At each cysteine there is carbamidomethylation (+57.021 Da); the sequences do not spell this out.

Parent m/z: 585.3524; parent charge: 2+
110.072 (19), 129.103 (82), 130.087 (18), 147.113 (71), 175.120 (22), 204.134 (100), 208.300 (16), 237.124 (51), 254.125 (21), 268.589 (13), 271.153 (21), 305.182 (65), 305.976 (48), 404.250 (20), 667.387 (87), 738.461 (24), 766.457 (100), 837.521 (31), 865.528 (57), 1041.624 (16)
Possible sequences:
1. NRPLSVVVTGK (99%)
Modified residues: none
Molecular formula: C51H92N16O15
Calculated monoisotopic mass: 1168.6928 Da
Error: -2.2 ppm
Intensity explained: 75%
Residues whose order the peaks leave open: N1-R2, P3-V6
Peak annotations:
y1-H2O 129.10
y1-NH3 130.09
y1 147.11
y2 204.13
b2-NH3 254.13
b2 271.15
y3 305.18
y4 404.25
b6 667.39
a7 738.46
b7 766.46
b8 865.53

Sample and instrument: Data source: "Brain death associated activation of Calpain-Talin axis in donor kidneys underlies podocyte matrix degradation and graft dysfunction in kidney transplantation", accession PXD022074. The sample is from Homo sapiens. Conditions of this sample: run type: fraction series; material: kidney cortex biopsy, pooled; fraction: gel slice 07. Cleavage enzyme: trypsin. The measurements were made on Q Exactive HF.